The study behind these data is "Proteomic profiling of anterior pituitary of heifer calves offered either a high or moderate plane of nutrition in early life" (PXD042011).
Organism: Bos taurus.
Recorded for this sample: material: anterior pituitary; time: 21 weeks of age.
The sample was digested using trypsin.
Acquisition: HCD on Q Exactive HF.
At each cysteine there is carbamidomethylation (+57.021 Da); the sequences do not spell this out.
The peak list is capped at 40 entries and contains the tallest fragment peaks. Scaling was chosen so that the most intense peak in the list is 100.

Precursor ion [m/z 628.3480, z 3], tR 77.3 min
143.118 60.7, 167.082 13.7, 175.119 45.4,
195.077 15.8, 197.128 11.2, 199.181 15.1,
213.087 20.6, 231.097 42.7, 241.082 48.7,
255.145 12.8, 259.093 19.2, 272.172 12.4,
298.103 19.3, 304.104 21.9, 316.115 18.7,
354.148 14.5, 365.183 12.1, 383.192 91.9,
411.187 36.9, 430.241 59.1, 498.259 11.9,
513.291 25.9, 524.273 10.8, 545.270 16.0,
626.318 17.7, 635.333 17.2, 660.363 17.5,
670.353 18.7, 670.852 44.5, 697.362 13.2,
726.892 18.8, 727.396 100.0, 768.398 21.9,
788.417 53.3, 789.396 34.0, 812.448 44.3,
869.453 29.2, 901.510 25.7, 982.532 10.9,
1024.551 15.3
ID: RWVAFQILTAVDQAHK, fairly high
Elemental formula: C87H135N25O22
Theoretical neutral mass: 1882.0214 Da
Error: +0.4 ppm
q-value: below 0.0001
Organism: Bos taurus
Explained peaks:
143.118 60.7 ?, 167.082 13.7 ?, 175.119 45.4 ?,
195.077 15.8 ?, 197.128 11.2 ?, 199.181 15.1 ?,
213.087 20.6 ?, 231.097 42.7 ?, 241.082 48.7 ?,
255.145 12.8 ?, 259.093 19.2 ?, 272.172 12.4 ?,
298.103 19.3 ?, 304.104 21.9 ?, 316.115 18.7 ?,
354.148 14.5 ?, 365.183 12.1 ?, 383.192 91.9 ?,
411.187 36.9 ?, 430.241 59.1 ?, 498.259 11.9 ?,
513.291 25.9 b4+, 524.273 10.8 ?, 545.270 16.0 ?,
626.318 17.7 ?, 635.333 17.2 ?, 660.363 17.5 b5+,
670.353 18.7 ?, 670.852 44.5 ?, 697.362 13.2 y6+,
726.892 18.8 ?, 727.396 100.0 ?, 768.398 21.9 y7+,
788.417 53.3 b6+, 789.396 34.0 ?, 812.448 44.3 ?,
869.453 29.2 y8+, 901.510 25.7 b7+, 982.532 10.9 y9+,
1024.551 15.3 ?